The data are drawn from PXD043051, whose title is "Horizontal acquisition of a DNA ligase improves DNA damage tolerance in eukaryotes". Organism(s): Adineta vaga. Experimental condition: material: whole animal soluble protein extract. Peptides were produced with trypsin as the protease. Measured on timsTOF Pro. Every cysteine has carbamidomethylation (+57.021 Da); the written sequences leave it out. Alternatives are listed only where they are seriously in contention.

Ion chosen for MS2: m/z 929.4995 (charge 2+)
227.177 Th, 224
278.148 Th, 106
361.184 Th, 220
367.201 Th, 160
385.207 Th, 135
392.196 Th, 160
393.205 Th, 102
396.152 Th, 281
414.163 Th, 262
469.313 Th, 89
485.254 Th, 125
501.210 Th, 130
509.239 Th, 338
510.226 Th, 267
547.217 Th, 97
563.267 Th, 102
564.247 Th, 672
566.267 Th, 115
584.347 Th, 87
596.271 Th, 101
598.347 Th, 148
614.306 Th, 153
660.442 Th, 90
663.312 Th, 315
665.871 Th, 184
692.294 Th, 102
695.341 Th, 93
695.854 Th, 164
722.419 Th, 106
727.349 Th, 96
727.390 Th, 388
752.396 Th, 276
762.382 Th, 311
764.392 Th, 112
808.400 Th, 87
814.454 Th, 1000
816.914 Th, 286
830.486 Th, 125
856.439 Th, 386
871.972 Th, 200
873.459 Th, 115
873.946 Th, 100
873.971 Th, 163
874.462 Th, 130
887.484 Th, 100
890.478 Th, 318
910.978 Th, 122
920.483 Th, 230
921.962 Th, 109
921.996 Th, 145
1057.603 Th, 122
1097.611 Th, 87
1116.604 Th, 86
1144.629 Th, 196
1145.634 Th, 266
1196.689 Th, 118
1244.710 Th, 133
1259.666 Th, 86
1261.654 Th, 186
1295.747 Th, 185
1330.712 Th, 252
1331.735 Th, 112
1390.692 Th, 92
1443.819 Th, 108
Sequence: ILELEEELKVVGNNMK
Estimated probability: 99%
Alternative assignments: none found
Modified residues: none; Calculated monoisotopic mass: 1856.9918 Da; Mass error: -3.9 ppm; Matched intensity: 18%; Cleavages seen: 9 of 15; Precursor neutral mass: 1856.984 Da
Peak assignments: 227.177 b2, 278.148 y2, 392.196 y3, 563.267 y5, 598.347 b5, 727.390 b6, 856.439 b7, 920.483 prec-H2O++, 1097.611 b9, 1196.689 b10, 1295.747 b11